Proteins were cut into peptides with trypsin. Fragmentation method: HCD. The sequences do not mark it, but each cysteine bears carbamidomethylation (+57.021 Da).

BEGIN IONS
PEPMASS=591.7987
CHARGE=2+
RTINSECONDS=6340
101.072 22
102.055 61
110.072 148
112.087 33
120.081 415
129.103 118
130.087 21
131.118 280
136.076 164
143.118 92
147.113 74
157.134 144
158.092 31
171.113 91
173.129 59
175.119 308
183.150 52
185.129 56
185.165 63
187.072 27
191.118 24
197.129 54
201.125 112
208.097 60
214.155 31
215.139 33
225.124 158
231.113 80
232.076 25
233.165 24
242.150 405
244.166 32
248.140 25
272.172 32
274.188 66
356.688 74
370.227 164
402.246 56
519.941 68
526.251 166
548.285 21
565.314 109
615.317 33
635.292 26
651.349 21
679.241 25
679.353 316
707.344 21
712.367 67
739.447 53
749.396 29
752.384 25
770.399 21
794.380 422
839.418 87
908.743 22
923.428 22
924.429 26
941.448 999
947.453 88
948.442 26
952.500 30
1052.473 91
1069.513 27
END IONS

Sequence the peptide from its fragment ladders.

The neutral mass of the precursor (m/z 591.7987, 2+) is 1181.583 Da.

y fragments, read from the C-terminus, starting with one water and one proton (19.018):
y1 175.119: +156.101 = R
y2 274.188: +99.069 = V
y3 402.246: +128.058 = Q
y4 565.314: +163.068 = Y
y5 679.353: +114.039 = N
y6 794.380: +115.027 = tentatively D
y7 941.448: +147.068 = F
y8 1069.513: +128.065 = Q
MH+ - last y ion: 113.08 = L/I

What the steps support is LQF[gap 115.027]NYQVR; they leave the rest open. Read L as L or I.

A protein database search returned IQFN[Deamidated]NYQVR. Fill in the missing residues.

N[Deamidated] accounts for the 115.027 gap (calc. 115.027).
The whole peptide comes to 1181.583 Da, against 1181.583 measured.

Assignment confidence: confident
Matched peaks:
  101.07 imm(Q)
  112.09 imm(R-NH3)
  120.08 imm(F)
  136.08 imm(Y)
  158.09 y1-NH3
  175.12 y1
  214.16 a2
  225.12 b2-NH3
  242.15 b2
  274.19 y2
  402.25 y3
  548.29 y4-NH3
  565.31 y4
  679.35 y5
  794.38 y6
  924.43 y7-NH3
  941.45 y7
  1052.47 y8-NH3
  1069.51 y8